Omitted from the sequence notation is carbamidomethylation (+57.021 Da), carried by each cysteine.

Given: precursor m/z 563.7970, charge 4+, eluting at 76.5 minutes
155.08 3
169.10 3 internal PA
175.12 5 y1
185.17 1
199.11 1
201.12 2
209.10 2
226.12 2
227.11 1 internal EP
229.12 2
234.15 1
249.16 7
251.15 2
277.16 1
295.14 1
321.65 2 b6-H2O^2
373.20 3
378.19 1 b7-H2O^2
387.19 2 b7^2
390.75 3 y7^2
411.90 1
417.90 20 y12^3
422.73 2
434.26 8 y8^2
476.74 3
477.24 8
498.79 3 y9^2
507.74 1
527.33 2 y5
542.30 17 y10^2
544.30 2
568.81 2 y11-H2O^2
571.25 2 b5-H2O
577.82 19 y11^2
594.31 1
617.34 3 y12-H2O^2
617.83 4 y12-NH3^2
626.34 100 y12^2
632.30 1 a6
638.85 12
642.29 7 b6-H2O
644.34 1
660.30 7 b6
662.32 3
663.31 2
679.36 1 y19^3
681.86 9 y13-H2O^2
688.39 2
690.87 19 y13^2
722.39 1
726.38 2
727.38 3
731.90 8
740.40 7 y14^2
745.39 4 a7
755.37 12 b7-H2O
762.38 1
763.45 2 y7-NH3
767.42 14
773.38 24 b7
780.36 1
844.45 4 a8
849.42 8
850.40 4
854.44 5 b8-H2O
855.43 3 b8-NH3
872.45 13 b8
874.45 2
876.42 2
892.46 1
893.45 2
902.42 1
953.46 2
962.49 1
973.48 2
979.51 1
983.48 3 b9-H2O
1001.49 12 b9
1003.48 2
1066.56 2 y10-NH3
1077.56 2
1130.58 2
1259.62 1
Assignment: ESSREALVEPASESPRPALAR, 99%
Formula: C94H158N30O34
Share of listed intensity explained: 71%
Protein: Na(+)/H(+) exchange regulatory cofactor NHE-RF1 (Nherf1, P70441)
Species: Mus musculus
Residues the ladder does not order: E1-S2, S3-A6, P15-R16, P17-A20

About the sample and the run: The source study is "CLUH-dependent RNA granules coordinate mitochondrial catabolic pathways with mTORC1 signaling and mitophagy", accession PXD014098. The biological source of the sample is Mus musculus. Experimental condition: material: primary hepatocytes; genotype: liver-specific Cluh knockout. Proteolysis was carried out with trypsin. Instrument used: Q Exactive. Fragmentation used: HCD.